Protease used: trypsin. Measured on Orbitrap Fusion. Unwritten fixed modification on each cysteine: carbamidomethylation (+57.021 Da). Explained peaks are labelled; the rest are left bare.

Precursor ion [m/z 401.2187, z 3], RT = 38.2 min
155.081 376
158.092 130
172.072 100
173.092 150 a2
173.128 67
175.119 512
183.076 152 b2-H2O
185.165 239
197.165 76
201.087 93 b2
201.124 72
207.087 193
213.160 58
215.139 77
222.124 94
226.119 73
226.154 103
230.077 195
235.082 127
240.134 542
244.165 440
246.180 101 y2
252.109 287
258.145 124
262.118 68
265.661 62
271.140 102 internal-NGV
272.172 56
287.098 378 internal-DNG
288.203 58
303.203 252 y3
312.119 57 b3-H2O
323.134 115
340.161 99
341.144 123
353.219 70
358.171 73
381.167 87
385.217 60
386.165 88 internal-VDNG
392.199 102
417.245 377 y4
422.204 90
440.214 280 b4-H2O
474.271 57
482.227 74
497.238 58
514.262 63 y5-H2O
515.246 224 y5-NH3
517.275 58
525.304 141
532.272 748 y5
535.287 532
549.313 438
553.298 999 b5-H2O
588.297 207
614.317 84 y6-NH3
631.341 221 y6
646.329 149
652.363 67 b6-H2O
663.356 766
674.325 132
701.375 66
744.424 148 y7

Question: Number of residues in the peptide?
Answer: The peptide has 11 residues.

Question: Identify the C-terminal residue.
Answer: K (lysine).

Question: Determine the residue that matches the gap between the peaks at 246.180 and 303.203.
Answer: The residue matching the gap of 57.023 is glycine (G), residue mass 57.021.

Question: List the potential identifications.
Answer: EAEKLVDNGVK, probability 0.99

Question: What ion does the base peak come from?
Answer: Ion b5-H2O is the peak at m/z 553.298: the first 5 residues (EAEKL), charge 1+ after loss of water.